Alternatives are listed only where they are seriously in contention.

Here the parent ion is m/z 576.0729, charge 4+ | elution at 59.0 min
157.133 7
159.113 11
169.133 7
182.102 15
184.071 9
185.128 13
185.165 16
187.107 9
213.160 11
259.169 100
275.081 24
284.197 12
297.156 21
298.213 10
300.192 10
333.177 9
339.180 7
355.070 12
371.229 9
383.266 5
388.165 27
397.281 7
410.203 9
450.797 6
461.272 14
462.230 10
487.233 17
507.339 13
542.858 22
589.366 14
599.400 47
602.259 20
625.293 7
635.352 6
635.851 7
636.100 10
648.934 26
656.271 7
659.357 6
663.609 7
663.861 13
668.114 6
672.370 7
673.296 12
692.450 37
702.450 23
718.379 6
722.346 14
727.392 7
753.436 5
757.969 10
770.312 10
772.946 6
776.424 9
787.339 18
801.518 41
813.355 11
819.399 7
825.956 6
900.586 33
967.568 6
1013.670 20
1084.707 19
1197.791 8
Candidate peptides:
1) [Carbamidomethyl]-GC[Carbamidomethyl]IVDANMSVLALVVLKKGEK	90%
PTMs: carbamidomethylation on the N-terminus and carbamidomethylation on C2; Formula: C100H177N27O30S2; Theoretical neutral mass: 2300.2596 Da; Error: +1.3 ppm; Matched intensity: 63%; Bonds covered: 17 of 20; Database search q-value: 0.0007; Measured neutral mass: 2300.262 Da; Order not shown by the fragments: G1-C2, G19-K21
Fragment annotation: internal LA-CO 157.133, internal SV-CO 159.113, internal LA 185.128, internal IV-CO 185.165, internal SV 187.107, internal IV 213.160, b2 275.081, internal VLA 284.197, internal LAL 298.213, internal SVL 300.192, y3 333.177, internal SVLA 371.229, internal ALVV 383.266, b3 388.165, internal VLAL 397.281, y8++ 450.797, y4 461.272, b4 487.233, y9++ 507.339, y10++ 542.858, y5 589.366, y11++ 599.400, b5 602.259, y12++ 648.934, b6 673.296, y13++ 692.450, y6 702.450, y14++ 757.969, b7-NH3 770.312, b7 787.339, y7 801.518, y8 900.586, y9 1013.670, y10 1084.707, y11 1197.791

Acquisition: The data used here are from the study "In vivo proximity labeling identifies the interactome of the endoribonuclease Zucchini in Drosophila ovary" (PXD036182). The sample under study is from Drosophila melanogaster. Experimental condition: material: ovary; genotype: transgenic Zucchini-TurboID; treatment: bait: Zucchini-TurboID; extract: streptavidin-enriched biotinylated peptides. The sample was digested using trypsin. MS/MS on Orbitrap Eclipse, fragmentation by HCD.